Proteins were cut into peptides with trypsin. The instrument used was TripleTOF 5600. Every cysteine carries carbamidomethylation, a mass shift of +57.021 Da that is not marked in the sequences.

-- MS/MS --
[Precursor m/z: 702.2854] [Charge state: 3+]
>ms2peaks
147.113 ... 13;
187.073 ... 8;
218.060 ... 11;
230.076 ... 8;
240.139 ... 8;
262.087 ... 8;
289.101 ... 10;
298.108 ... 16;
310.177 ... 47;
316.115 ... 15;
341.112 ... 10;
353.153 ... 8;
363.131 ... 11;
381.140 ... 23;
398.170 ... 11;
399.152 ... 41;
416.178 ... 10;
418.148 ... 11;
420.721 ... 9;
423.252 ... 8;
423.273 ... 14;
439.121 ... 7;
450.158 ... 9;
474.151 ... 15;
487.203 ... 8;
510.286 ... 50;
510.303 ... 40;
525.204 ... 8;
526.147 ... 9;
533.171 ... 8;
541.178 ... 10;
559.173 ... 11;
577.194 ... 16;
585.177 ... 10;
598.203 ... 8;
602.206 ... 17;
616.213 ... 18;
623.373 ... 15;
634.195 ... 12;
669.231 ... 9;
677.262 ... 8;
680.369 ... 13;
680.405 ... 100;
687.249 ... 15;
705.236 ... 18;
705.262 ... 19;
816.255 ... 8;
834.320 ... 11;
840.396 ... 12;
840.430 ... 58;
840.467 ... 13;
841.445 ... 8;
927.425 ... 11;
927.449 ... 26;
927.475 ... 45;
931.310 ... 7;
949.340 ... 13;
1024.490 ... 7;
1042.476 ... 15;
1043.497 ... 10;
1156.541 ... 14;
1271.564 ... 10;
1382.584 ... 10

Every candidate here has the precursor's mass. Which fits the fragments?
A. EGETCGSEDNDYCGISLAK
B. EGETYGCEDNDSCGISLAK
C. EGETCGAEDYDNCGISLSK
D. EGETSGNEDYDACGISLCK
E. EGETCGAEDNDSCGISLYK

Pick E, EGETCGAEDNDSCGISLYK. b and y ions matched in the spectrum: 4 for A, 3 for B, 7 for C, 3 for D and 15 for E.

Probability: 99%
Assignments: [(680.41, "y(6)"), (840.43, "y(7)"), (510.29, "y(4)"), (310.18, "y(2)"), (399.15, "b(4)-H2O"), (927.45, "y(8)"), (705.26, "b(7)"), (616.21, "b(6)-H2O"), (577.19, "b(5)"), (298.11, "b(3)-H2O"), (474.15, "int(EDND)"), (687.25, "b(7)-H2O"), (1042.48, "y(9)"), (316.12, "b(3)"), (623.37, "y(5)"), (1156.54, "y(10)"), (147.11, "y(1)"), (218.06, "int(CG)"), (559.17, "b(5)-H2O"), (1382.58, "y(12)-H2O"), (1271.56, "y(11)"), (420.72, "y(7)^2+"), (187.07, "b(2)"), (230.08, "int(DN)"), (677.26, "a(7)"), (262.09, "int(TC)"), (931.31, "b(9)-H2O"), (1024.49, "y(9)-H2O")]